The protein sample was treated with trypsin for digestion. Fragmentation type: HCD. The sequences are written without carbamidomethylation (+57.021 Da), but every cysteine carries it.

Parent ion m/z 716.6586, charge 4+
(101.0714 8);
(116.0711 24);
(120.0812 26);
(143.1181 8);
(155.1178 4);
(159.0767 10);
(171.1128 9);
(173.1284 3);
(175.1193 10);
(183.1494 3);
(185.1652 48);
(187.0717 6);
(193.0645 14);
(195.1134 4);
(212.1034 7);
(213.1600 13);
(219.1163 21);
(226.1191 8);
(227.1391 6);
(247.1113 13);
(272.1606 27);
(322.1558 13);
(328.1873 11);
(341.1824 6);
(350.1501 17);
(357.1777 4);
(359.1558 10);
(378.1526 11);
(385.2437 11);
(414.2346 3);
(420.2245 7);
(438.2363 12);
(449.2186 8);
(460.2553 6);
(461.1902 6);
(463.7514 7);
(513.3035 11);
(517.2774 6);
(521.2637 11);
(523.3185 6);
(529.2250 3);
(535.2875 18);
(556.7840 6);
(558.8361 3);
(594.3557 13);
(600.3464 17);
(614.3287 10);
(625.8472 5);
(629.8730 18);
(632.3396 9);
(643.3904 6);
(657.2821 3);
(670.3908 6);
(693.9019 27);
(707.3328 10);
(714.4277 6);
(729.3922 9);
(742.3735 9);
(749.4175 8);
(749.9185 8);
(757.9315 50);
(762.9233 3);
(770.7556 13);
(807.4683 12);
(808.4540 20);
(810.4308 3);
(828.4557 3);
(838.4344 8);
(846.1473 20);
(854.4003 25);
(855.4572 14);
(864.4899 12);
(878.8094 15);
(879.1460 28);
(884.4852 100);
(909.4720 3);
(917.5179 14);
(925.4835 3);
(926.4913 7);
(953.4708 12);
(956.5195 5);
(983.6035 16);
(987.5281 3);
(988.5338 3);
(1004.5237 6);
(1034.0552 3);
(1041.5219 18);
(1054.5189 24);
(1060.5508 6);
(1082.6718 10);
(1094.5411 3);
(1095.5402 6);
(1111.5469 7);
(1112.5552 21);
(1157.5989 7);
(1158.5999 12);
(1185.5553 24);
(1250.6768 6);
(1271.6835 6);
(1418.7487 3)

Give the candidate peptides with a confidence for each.
LVDLLRSPNQNVQQAAAGALRNLVFR (0.99)

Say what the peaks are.
- 101.0714: Imm-Q
- 120.0812: Imm-F
- 175.1193: y1
- 185.1652: a2
- 213.1600: b2
- 328.1873: b3
- 523.3185: y9²⁺
- 558.8361: y10²⁺
- 594.3557: y11²⁺
- 625.8472: b11²⁺
- 629.8730: y12²⁺
- 693.9019: y13²⁺
- 749.4175: y14-NH3²⁺
- 749.9185: y14-NH3²⁺ iso1
- 757.9315: y14²⁺
- 770.7556: y21³⁺
- 807.4683: y15²⁺
- 808.4540: y22³⁺
- 846.1473: y23³⁺
- 864.4899: y16²⁺
- 884.4852: y24³⁺
- 917.5179: y25³⁺
- 1034.0552: y19²⁺
- 1250.6768: b11
Likely co-fragmented peptide: WYVVGLAGNAILR/2 at m/z 716.41, with b2 350.1501, b3 449.2186, y6 643.3904, y7 714.4277, y10 983.6035, y11 1082.6718